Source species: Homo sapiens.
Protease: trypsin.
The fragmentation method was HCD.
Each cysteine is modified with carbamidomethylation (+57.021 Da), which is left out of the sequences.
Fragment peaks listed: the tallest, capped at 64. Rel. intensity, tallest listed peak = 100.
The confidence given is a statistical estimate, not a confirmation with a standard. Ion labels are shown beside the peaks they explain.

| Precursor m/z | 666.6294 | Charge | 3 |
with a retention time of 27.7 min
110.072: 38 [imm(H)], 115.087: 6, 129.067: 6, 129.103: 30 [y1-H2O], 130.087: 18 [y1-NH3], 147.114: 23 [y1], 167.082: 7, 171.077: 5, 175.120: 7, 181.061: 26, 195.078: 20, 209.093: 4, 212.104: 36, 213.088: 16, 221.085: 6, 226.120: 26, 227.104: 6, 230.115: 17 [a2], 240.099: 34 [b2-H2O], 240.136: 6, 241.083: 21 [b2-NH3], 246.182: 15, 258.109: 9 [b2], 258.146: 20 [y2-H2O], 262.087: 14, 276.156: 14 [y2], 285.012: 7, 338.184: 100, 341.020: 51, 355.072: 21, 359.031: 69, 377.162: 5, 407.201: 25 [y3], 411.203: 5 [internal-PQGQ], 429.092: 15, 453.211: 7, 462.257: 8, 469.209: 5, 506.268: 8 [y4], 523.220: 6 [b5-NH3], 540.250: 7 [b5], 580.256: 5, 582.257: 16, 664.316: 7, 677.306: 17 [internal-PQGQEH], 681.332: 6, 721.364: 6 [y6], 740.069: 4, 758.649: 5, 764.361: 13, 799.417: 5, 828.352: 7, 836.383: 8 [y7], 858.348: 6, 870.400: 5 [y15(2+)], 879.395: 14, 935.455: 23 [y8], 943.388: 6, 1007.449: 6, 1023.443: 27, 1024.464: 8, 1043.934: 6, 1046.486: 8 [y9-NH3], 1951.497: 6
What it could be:
1) QEPQGQEHQVDNTVMEK at M+1 60%
2) QEPQGQ[Deamidated]EHQVDNTVMEK 15%
3) QEPQGQEHQ[Deamidated]VDNTVMEK 10%
4) anything else 15%
Protein: Angiomotin-like protein 1 (AMOTL1, Q8IY63); Location: 158-174; Organism: Homo sapiens; Neutral mass: 1996.866 Da (M+1 peak)